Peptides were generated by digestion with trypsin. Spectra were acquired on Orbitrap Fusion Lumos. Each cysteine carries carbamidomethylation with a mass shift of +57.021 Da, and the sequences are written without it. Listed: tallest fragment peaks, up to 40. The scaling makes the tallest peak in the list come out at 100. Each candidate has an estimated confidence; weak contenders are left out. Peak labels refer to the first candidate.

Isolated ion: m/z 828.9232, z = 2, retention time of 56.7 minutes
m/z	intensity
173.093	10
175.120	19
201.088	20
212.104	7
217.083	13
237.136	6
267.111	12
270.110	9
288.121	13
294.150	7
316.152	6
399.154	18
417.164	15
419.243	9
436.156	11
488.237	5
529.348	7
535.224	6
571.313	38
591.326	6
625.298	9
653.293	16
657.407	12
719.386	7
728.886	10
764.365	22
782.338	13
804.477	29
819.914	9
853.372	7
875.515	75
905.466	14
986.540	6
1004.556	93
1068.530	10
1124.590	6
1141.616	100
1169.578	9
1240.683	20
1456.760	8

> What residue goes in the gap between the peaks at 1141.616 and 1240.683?
Between the peaks lies a gap of 99.067, matching valine (V), for which the residue mass is 99.068.

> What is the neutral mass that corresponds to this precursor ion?
1655.832 Da, obtained as 2 × (m/z − 1.00728).

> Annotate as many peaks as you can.
* 175.120 = y1 +R
* 529.348 = y4 +QLL
* 657.407 = y5 +Q
* 804.477 = y6 +F
* 875.515 = y7 +A
* 1004.556 = y8 +E
* 1141.616 = y9 +H
* 571.313 = y9++
* 1240.683 = y10 +V
* 1456.760 = y12 +SE
* 728.886 = y12++
* 201.088 = b2 +AE
* 288.121 = b3 +S
* 417.164 = b4 +E
* 653.293 = b6 +VH
* 782.338 = b7 +E
* 853.372 = b8 +A
* 986.540 = y8-H2O
* 1124.590 = y9-NH3
* 270.110 = b3-H2O
* 399.154 = b4-H2O
* 173.093 = a2
* 625.298 = a6
* 819.914 = p-H2O++
* 217.083 = ES internal
* 237.136 = VH internal
* 267.111 = HE internal
* 316.152 = SEV internal

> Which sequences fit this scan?
AESEVHEAFQQLLR
Estimated confidence: 99%
Runners-up: none found

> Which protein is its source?
Alpha-1-antitrypsin (LOC113909083, A0A6P9FKJ0), residues 115 to 128.

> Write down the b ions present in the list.
b2, b3, b4, b6, b7 and b8.

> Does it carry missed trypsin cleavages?
No, none.

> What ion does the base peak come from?
At m/z 1141.616: y9, corresponding to the last 9 residues (HEAFQQLLR), charge 1+.